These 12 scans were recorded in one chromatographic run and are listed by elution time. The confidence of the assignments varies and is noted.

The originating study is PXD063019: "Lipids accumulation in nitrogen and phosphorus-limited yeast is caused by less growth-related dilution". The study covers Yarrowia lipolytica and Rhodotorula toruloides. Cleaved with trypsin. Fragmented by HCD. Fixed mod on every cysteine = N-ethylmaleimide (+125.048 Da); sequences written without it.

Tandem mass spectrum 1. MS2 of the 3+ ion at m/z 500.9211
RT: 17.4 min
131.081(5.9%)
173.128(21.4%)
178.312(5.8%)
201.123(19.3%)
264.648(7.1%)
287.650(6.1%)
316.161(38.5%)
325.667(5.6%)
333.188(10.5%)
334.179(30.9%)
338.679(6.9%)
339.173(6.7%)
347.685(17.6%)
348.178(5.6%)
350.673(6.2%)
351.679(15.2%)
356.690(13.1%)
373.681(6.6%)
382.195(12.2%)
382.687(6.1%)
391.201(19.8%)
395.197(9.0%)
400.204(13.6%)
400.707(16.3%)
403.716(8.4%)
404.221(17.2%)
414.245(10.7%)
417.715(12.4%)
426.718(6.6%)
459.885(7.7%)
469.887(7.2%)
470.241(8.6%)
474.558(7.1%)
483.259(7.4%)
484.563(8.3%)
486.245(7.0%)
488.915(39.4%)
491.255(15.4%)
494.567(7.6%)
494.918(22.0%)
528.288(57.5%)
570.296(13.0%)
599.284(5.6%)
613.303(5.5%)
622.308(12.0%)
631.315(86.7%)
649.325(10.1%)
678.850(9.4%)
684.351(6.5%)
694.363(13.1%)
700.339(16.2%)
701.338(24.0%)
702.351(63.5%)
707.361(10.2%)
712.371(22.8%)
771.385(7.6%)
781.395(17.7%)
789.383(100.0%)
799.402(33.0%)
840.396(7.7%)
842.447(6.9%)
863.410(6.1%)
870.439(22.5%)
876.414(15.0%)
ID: SGLRNPSSAGT(-h2o)SAGTR (prob. 0.85)
Molecular formula: C59H101N23O23; Precursor mass error: -1.7 ppm; Share of listed intensity explained: 66%; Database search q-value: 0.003; Protein: Lon protease homolog, mitochondrial (FGENESH: predicted gene_1.188, A0A0K3C6Q9); Location: 133-148; Precursor neutral mass: 1499.741 Da
Ions assigned: [(789.383, "y9"), (631.315, "y7"), (702.351, "y8"), (528.288, "b5"), (316.161, "y7²⁺"), (799.402, "b8"), (712.371, "b7"), (870.439, "b9"), (494.918, "parent-H2O³⁺"), (391.201, "b8-H2O²⁺"), (781.395, "b8-H2O"), (347.685, "b7-H2O²⁺"), (404.221, "y4"), (491.255, "y5"), (351.679, "y8²⁺"), (876.414, "y10"), (400.204, "b8²⁺"), (356.690, "b7²⁺"), (694.363, "b7-H2O"), (622.308, "y13²⁺"), (414.245, "b4"), (333.188, "y3"), (707.361, "y15²⁺"), (678.850, "y14²⁺"), (395.197, "y9²⁺"), (264.648, "b5²⁺"), (842.447, "a9"), (426.718, "b9-H2O²⁺"), (287.650, "y6²⁺"), (348.178, "b7-NH3²⁺"), (613.303, "b14²⁺")]

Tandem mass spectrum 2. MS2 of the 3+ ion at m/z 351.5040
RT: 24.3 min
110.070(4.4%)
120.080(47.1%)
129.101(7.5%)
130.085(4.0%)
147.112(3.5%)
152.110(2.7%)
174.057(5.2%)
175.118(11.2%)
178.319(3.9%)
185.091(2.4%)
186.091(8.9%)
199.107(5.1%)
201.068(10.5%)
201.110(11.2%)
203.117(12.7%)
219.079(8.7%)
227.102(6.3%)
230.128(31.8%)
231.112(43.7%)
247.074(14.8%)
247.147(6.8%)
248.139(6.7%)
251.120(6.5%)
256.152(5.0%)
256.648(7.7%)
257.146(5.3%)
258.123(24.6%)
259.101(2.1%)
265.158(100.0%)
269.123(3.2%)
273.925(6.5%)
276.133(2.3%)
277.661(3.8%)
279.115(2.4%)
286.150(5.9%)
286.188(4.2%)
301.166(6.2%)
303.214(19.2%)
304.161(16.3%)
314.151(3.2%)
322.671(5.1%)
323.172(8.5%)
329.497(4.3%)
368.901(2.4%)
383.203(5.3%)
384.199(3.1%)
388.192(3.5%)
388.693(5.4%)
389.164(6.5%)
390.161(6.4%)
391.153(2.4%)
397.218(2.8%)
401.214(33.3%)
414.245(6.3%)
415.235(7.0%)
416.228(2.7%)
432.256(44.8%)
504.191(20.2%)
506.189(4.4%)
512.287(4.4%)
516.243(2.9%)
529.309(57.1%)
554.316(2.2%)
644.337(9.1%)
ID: QFMDPERK at M+2 (prob. 0.90)
Molecular formula: C45H71N13O14S; Share of listed intensity explained: 63%; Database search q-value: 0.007; Precursor neutral mass: 1051.490 Da (M+2 peak)
Ions assigned: [(265.158, "y4²⁺"), (529.309, "y4"), (120.080, "immonium F"), (432.256, "y3"), (258.123, "b2-H2O"), (504.191, "b4-H2O"), (303.214, "y2"), (247.074, "int(MD)"), (644.337, "y5"), (219.079, "int(MD-CO)"), (323.172, "y5²⁺ iso1"), (256.648, "y4-NH3²⁺"), (129.101, "y1-H2O"), (248.139, "a2"), (251.120, "int(FM-CO)"), (389.164, "b3-H2O"), (227.102, "int(PE)"), (414.245, "y3-H2O"), (286.150, "int(ER)"), (388.693, "y6²⁺ iso1"), (383.203, "int(PER)"), (199.107, "int(PE-CO)"), (322.671, "y5²⁺"), (256.152, "y4-H2O²⁺"), (512.287, "y4-NH3"), (286.188, "y2-NH3"), (130.085, "y1-NH3"), (147.112, "y1"), (388.192, "y6²⁺"), (152.110, "y2²⁺"), (279.115, "int(FM)"), (276.133, "b2")]

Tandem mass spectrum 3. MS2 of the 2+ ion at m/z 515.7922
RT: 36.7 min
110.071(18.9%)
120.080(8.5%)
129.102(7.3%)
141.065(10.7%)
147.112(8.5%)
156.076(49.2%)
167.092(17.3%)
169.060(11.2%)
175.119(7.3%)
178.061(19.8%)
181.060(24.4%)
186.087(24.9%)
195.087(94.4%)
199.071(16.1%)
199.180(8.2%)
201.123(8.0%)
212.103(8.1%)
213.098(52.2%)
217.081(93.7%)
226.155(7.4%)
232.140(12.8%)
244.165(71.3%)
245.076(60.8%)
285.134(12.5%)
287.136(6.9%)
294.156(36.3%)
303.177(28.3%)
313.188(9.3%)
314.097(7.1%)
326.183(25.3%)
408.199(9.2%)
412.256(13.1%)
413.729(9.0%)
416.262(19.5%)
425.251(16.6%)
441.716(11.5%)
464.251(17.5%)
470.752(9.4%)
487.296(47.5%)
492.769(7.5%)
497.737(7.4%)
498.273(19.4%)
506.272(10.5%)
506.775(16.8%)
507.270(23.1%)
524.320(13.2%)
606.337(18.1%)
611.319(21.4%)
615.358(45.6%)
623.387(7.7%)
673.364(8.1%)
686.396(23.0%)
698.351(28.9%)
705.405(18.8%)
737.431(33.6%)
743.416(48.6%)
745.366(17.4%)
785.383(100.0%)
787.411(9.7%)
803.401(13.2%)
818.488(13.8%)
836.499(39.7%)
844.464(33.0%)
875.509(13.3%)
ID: GHVNVVVIGH (prob. 0.99)
Molecular formula: C46H75N15O12; Precursor mass error: -2.1 ppm; Share of listed intensity explained: 35%; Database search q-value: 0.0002; Precursor neutral mass: 1029.570 Da
Ions assigned: [(195.087, "b2"), (213.098, "y2"), (156.076, "y1"), (836.499, "y8"), (294.156, "b3"), (737.431, "y7"), (326.183, "y3"), (507.270, "b5"), (110.071, "immonium H"), (705.405, "b7"), (606.337, "b6"), (167.092, "a2"), (425.251, "y4"), (818.488, "b8"), (875.509, "b9"), (524.320, "y5"), (412.256, "int(VNVV)"), (313.188, "int(VNV)"), (408.199, "b4"), (623.387, "y6")]

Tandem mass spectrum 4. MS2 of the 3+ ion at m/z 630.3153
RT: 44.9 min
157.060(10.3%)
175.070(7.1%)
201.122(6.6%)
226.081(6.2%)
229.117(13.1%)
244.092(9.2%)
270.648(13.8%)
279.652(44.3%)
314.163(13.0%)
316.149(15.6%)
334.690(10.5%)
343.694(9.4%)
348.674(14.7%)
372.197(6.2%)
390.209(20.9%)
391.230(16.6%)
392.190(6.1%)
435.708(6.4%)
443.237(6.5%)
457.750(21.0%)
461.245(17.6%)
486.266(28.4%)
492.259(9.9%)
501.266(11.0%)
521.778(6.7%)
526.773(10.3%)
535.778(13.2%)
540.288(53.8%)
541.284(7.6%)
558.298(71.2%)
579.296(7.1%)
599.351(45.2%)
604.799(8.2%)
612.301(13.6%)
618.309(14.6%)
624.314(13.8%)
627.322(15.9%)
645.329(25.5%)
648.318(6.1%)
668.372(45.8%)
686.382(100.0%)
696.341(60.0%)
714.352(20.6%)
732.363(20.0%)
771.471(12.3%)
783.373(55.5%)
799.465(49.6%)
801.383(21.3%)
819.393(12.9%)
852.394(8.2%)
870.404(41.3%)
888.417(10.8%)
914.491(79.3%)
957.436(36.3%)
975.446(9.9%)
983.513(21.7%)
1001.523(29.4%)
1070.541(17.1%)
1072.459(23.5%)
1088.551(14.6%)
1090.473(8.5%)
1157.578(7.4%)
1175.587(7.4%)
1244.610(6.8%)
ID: RLTDLSLDSS(-h2o)SSSPAGTGR (prob. 0.45); alternatively RLTDLSLDSSS(-h2o)SSPAGTGR (prob. 0.20); alternatively RLTDLSLDSSSS(-h2o)SPAGTGR (prob. 0.15); alternatively RLTDLSLDSSSSS(-h2o)PAGTGR (prob. 0.10)
These differ only in where the modification sits.
Precursor neutral mass: 1887.924 Da
Ions assigned (first sequence): [(686.382, "b6"), (914.491, "b8"), (558.298, "y6"), (540.288, "y6-H2O"), (799.465, "b7"), (668.372, "b6-H2O"), (599.351, "b5"), (279.652, "y6²⁺"), (870.404, "y10-H2O"), (957.436, "y11-H2O"), (1001.523, "b9"), (486.266, "b4"), (645.329, "y7"), (1072.459, "y12-H2O"), (983.513, "b9-H2O"), (801.383, "y9-H2O"), (457.750, "b8²⁺"), (390.209, "y4"), (714.352, "y8-H2O"), (732.363, "y8"), (461.245, "y5"), (1070.541, "b10"), (391.230, "b7-H2O²⁺"), (627.322, "y7-H2O"), (316.149, "int(DLS)"), (270.648, "y6-H2O²⁺"), (624.314, "parent-H2O³⁺"), (535.778, "b10²⁺"), (229.117, "int(DL)"), (314.163, "y7-H2O²⁺"), (819.393, "y9"), (771.471, "a7"), (501.266, "b9²⁺"), (888.417, "y10"), (334.690, "b6-H2O²⁺"), (157.060, "int(SS(-h2o))"), (526.773, "b10-H2O²⁺"), (975.446, "y11"), (492.259, "b9-H2O²⁺"), (343.694, "b6²⁺"), (244.092, "int(SS(-h2o)S)"), (1090.473, "y12"), (1157.578, "b11"), (175.070, "int(SS)"), (579.296, "b11²⁺"), (1244.610, "b12"), (201.122, "int(LS)"), (443.237, "y5-H2O"), (435.708, "y10-H2O²⁺"), (372.197, "y4-H2O"), (226.081, "int(SS(-h2o)S-H2O)")]

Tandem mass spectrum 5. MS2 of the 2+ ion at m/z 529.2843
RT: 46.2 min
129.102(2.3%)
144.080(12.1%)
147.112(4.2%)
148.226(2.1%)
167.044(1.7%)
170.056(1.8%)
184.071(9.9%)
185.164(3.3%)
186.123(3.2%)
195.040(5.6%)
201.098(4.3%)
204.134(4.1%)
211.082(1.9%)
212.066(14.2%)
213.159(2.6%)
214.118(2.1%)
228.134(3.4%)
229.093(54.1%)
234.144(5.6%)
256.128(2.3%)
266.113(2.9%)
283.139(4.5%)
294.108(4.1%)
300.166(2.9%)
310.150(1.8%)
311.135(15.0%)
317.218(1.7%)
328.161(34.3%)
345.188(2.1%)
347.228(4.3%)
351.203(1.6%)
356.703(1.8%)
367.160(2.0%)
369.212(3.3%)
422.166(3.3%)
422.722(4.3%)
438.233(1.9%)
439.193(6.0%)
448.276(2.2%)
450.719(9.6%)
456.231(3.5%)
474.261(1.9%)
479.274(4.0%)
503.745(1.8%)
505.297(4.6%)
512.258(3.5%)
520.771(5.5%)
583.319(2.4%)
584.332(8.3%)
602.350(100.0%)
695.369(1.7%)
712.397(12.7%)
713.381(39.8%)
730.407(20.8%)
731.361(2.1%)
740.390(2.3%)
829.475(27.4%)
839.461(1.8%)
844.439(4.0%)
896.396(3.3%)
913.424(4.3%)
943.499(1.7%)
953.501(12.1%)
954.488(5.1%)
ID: NNVQPGTLSK (prob. 0.99)
Molecular formula: C44H76N14O16; Precursor mass error: -2.2 ppm; Share of listed intensity explained: 73%; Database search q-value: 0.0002; Precursor neutral mass: 1056.554 Da
Ions assigned: [(602.350, "y6"), (229.093, "b2"), (713.381, "y7-NH3"), (328.161, "b3"), (829.475, "y8"), (730.407, "y7"), (311.135, "b3-NH3"), (212.066, "b2-NH3"), (712.397, "y7-H2O"), (439.193, "b4-NH3"), (234.144, "y2"), (520.771, "parent-NH3²⁺"), (505.297, "y5"), (283.139, "int(QPG)"), (347.228, "y3"), (201.098, "a2"), (147.112, "y1"), (228.134, "int(VQ)"), (369.212, "int(PGTL)"), (186.123, "int(NV-CO)"), (300.166, "a3"), (129.102, "y1-H2O"), (256.128, "int(PGT)"), (448.276, "y4"), (214.118, "int(NV)"), (211.082, "b2-H2O"), (310.150, "b3-H2O"), (356.703, "y7-H2O²⁺")]

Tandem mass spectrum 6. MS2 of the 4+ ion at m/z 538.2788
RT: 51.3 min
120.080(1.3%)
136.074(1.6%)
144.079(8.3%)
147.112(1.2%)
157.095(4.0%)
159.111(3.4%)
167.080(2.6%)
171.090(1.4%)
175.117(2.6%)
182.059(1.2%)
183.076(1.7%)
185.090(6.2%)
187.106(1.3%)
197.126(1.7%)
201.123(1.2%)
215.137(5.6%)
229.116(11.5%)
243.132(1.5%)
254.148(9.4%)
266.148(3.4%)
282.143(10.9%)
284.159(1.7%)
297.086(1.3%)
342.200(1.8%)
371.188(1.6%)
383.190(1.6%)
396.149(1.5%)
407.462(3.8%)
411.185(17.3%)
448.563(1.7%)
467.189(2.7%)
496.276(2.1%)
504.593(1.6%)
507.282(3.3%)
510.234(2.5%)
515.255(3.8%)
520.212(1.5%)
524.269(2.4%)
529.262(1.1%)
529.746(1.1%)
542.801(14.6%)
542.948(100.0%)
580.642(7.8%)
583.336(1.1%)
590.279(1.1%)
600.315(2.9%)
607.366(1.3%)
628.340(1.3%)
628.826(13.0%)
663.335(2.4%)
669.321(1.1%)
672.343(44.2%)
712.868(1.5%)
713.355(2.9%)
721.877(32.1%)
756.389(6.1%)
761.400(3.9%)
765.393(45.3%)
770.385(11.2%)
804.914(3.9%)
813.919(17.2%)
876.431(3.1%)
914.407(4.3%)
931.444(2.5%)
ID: (pyro)-EAVEIPSVSGDASYRPHVVR (prob. 0.75)
Precursor neutral mass: 2149.086 Da
Ions assigned: [(542.948, "y15³⁺"), (765.393, "y14²⁺"), (672.343, "y12²⁺"), (721.877, "y13²⁺"), (411.185, "b4"), (813.919, "y15²⁺"), (542.801, "y9²⁺"), (628.826, "y11²⁺"), (229.116, "int(VE)"), (282.143, "b3"), (254.148, "a3"), (580.642, "y16³⁺"), (185.090, "int(PS)"), (756.389, "y14-H2O²⁺"), (215.137, "int(EI-CO)"), (157.095, "int(PS-CO)"), (804.914, "y15-H2O²⁺"), (159.111, "int(SV-CO)"), (266.148, "int(PSV-H2O)"), (507.282, "y8²⁺"), (713.355, "y13-NH3²⁺"), (600.315, "y10²⁺"), (167.080, "int(PS-H2O)"), (175.117, "y1"), (524.269, "b5"), (663.335, "y12-H2O²⁺"), (496.276, "a5"), (342.200, "int(VEI)"), (183.076, "b2"), (448.563, "y12³⁺"), (284.159, "int(PSV)"), (371.188, "int(PSVS)"), (383.190, "a4"), (136.074, "immonium Y"), (243.132, "int(EI)"), (712.868, "y13-H2O²⁺"), (607.366, "y5"), (187.106, "int(SV)"), (201.123, "int(VE-CO)")]

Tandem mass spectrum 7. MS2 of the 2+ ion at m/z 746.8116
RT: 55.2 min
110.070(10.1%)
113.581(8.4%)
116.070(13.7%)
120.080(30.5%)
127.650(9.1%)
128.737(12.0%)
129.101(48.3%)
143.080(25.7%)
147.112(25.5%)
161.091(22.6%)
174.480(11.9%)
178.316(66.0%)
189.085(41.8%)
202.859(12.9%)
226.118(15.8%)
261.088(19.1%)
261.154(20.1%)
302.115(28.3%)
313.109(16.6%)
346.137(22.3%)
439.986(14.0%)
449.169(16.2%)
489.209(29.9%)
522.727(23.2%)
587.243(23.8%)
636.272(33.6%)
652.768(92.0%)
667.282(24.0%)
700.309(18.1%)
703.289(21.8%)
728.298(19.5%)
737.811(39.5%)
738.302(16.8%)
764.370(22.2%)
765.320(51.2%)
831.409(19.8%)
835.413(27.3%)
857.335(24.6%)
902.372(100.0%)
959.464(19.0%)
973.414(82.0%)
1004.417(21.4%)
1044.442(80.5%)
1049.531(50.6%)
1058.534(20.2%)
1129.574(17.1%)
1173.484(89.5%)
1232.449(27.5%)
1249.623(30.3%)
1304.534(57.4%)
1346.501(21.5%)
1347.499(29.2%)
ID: STMEAAHEFCNK (prob. 0.99)
Molecular formula: C62H93N17O22S2; Precursor mass error: -2.4 ppm; Share of listed intensity explained: 72%; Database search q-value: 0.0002; Precursor neutral mass: 1491.609 Da
Ions assigned: [(902.372, "y6"), (652.768, "y10²⁺"), (1173.484, "y9"), (973.414, "y7"), (1044.442, "y8"), (1304.534, "y10"), (765.320, "y5"), (129.101, "y1-H2O"), (189.085, "b2"), (737.811, "parent-H2O²⁺"), (636.272, "y4"), (120.080, "immonium F"), (489.209, "y3"), (1347.499, "b11 iso1"), (302.115, "b3-H2O"), (1232.449, "b10"), (143.080, "int(AA)"), (147.112, "y1"), (857.335, "b8"), (587.243, "y9²⁺"), (522.727, "y8²⁺"), (161.091, "a2"), (703.289, "y11²⁺"), (1346.501, "b11"), (1004.417, "b9"), (261.154, "y2"), (728.298, "b7"), (261.088, "int(ME)"), (738.302, "parent-NH3²⁺"), (449.169, "b4"), (110.070, "immonium H")]

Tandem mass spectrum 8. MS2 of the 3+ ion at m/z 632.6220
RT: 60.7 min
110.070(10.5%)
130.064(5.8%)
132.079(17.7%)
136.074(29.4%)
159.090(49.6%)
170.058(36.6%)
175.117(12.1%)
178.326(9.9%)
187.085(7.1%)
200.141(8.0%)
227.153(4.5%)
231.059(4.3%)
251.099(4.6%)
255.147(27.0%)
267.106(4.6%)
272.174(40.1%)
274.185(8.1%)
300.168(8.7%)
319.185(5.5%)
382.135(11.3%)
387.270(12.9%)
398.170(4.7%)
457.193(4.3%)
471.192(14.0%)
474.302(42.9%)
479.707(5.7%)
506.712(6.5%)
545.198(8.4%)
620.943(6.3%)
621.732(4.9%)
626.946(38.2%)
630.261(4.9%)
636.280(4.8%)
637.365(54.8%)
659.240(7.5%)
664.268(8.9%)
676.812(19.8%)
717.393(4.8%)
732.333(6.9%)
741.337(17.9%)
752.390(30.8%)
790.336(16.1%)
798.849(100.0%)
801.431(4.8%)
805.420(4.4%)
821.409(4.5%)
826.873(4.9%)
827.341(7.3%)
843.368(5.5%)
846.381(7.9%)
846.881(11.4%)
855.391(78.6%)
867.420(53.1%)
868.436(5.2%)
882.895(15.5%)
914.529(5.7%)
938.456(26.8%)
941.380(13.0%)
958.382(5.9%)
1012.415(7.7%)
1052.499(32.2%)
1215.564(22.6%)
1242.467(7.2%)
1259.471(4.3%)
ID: WLDEHYNAN(deam)DYSIVR (prob. 0.99)
Molecular formula: C85H118N22O28; Precursor mass error: -2.3 ppm; Share of listed intensity explained: 78%; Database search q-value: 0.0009; Precursor neutral mass: 1894.844 Da
Ions assigned: [(798.849, "y13²⁺"), (855.391, "y14²⁺"), (637.365, "y5"), (867.420, "y7"), (159.090, "immonium W"), (474.302, "y4"), (272.174, "a2"), (626.946, "parent-NH3³⁺"), (1052.499, "y9"), (752.390, "y6"), (136.074, "immonium Y"), (938.456, "y8"), (1215.564, "y10"), (676.812, "y11²⁺"), (741.337, "y12²⁺"), (790.336, "y13-NH3²⁺"), (471.192, "b7-NH3²⁺"), (941.380, "b7-NH3"), (387.270, "y3"), (175.117, "y1"), (846.881, "y14-NH3²⁺"), (382.135, "int(DEH)"), (110.070, "immonium H"), (300.168, "b2"), (545.198, "int(DEHY)"), (274.185, "y2"), (846.381, "y14-H2O²⁺"), (1012.415, "b8-NH3"), (1242.467, "b10-NH3"), (732.333, "y12-H2O²⁺"), (506.712, "b8-NH3²⁺"), (479.707, "b7²⁺"), (319.185, "y5²⁺"), (621.732, "b10-NH3²⁺"), (267.106, "int(EH)"), (231.059, "int(N(deam)D)")]

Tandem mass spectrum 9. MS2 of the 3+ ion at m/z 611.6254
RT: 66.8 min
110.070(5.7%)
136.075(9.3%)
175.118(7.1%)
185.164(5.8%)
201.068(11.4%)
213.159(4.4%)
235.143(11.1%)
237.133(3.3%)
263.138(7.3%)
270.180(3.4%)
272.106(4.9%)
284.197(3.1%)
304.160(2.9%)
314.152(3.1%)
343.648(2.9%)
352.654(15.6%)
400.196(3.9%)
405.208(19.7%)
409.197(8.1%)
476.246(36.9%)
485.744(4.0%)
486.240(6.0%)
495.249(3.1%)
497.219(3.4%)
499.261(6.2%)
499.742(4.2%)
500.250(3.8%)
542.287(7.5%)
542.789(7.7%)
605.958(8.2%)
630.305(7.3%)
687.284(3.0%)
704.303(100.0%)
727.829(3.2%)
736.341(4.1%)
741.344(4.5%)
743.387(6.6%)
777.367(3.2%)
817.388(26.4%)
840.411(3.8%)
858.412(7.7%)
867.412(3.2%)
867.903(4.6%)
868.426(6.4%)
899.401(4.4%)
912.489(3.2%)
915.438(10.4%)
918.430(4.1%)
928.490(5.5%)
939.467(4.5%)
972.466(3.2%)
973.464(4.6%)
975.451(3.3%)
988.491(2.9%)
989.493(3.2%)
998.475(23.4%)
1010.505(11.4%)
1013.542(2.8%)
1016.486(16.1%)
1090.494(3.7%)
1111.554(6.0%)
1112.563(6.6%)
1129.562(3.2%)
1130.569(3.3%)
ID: VYVHMLN(deam)GTLCATER (prob. 0.99)
Molecular formula: C79H125N21O25S2; Precursor mass error: -2.9 ppm; Share of listed intensity explained: 77%; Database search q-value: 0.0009; Precursor neutral mass: 1831.854 Da
Ions assigned: [(704.303, "y5"), (476.246, "y4"), (817.388, "y6"), (998.475, "b9-H2O"), (405.208, "y3"), (1016.486, "b9"), (352.654, "y5²⁺"), (235.143, "a2"), (915.438, "b8"), (136.075, "immonium Y"), (605.958, "parent-NH3³⁺"), (409.197, "y6²⁺"), (858.412, "b7"), (263.138, "b2"), (630.305, "b5"), (175.118, "y1"), (743.387, "b6"), (1112.563, "b10-H2O iso1"), (499.261, "b4"), (1111.554, "b10-H2O"), (110.070, "immonium H"), (499.742, "b9-H2O²⁺"), (736.341, "y12²⁺"), (918.430, "y7"), (400.196, "y6-H2O²⁺"), (840.411, "b7-H2O"), (1090.494, "y9"), (497.219, "int(HMLN(deam))"), (975.451, "y8"), (237.133, "int(VH)"), (1130.569, "b10 iso1"), (777.367, "y13-NH3²⁺"), (867.412, "y14²⁺"), (989.493, "a9 iso1"), (727.829, "y12-NH3²⁺"), (1129.562, "b10"), (687.284, "y5-NH3"), (343.648, "y5-H2O²⁺"), (304.160, "y2"), (988.491, "a9")]

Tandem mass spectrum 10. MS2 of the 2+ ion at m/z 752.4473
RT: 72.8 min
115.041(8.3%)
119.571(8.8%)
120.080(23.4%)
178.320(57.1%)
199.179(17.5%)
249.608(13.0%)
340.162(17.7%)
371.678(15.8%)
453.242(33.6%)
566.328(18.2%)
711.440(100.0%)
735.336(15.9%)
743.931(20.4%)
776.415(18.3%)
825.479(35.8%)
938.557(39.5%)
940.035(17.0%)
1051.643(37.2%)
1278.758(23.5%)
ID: PQNLLLNPPTGVLK (prob. 0.90)
Molecular formula: C69H118N18O19; Precursor mass error: -1.3 ppm; Share of listed intensity explained: 66%; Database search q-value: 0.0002; Precursor neutral mass: 1502.880 Da
Ions assigned: [(711.440, "y7"), (938.557, "y9"), (1051.643, "y10"), (825.479, "y8"), (453.242, "b4"), (1278.758, "y12"), (743.931, "parent-NH3²⁺"), (776.415, "b7-NH3"), (566.328, "b5"), (340.162, "b3")]

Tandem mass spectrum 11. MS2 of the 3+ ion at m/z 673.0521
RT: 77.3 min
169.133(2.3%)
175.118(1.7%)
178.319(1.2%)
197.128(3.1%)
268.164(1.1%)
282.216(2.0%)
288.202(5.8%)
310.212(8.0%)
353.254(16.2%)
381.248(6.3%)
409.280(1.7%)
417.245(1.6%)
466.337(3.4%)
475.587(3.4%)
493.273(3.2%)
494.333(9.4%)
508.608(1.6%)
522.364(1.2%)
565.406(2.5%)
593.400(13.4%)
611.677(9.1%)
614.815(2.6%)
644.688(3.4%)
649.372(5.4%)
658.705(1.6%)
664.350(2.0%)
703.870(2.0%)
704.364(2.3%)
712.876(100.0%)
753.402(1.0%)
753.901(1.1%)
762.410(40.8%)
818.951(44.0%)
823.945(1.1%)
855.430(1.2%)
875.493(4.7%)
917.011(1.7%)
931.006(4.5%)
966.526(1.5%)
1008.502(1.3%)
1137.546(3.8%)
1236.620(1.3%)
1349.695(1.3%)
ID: ALT(-h2o)LLVPVGGELPSRDEIR (prob. 0.90)
Molecular formula: C90H153N25O27; Precursor mass error: -1.1 ppm; Share of listed intensity explained: 91%; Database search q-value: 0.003; Precursor neutral mass: 2016.134 Da
Ions assigned: [(712.876, "y13²⁺"), (818.951, "y15²⁺"), (762.410, "y14²⁺"), (353.254, "a4"), (593.400, "b6"), (494.333, "b5"), (611.677, "y17³⁺"), (310.212, "int(LT(-h2o)L)"), (381.248, "b4"), (288.202, "y2"), (649.372, "y18³⁺"), (875.493, "y16²⁺"), (466.337, "a5"), (493.273, "y8²⁺"), (197.128, "int(LT(-h2o))"), (614.815, "y11²⁺"), (565.406, "a6"), (704.364, "y13-NH3²⁺"), (169.133, "int(LT(-h2o)-CO)"), (703.870, "y13-H2O²⁺"), (664.350, "y12²⁺"), (917.011, "y17²⁺"), (409.280, "int(T(-h2o)LLV)"), (175.118, "y1"), (417.245, "y3"), (855.430, "y7-NH3"), (753.901, "y14-NH3²⁺"), (268.164, "b3"), (753.402, "y14-H2O²⁺")]

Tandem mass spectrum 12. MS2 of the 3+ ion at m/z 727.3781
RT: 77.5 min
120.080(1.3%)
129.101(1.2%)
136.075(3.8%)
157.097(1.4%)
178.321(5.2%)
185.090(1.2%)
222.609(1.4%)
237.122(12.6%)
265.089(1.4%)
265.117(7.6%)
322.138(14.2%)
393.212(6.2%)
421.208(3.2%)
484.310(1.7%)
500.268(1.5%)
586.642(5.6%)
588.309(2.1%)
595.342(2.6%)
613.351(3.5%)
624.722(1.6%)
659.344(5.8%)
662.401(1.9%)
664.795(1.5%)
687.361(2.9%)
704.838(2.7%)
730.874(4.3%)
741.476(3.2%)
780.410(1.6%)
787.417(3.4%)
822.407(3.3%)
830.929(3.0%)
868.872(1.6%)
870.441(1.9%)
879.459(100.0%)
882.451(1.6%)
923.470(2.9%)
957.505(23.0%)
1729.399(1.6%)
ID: TYGVPSISFESPGDLLPSRR at M+2 (prob. 0.90)
Molecular formula: C97H152N26O31; Share of listed intensity explained: 78%; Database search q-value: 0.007; Precursor neutral mass: 2179.112 Da (M+2 peak)
Ions assigned: [(879.459, "y16²⁺"), (957.505, "y18²⁺"), (322.138, "b3"), (237.122, "a2"), (265.117, "b2"), (393.212, "a4"), (730.874, "y13²⁺"), (136.075, "immonium Y"), (787.417, "y14²⁺"), (741.476, "y6"), (421.208, "b4"), (830.929, "y15²⁺"), (687.361, "y12²⁺"), (157.097, "int(GV)"), (120.080, "immonium F"), (129.101, "int(GV-CO)"), (185.090, "int(PS)")]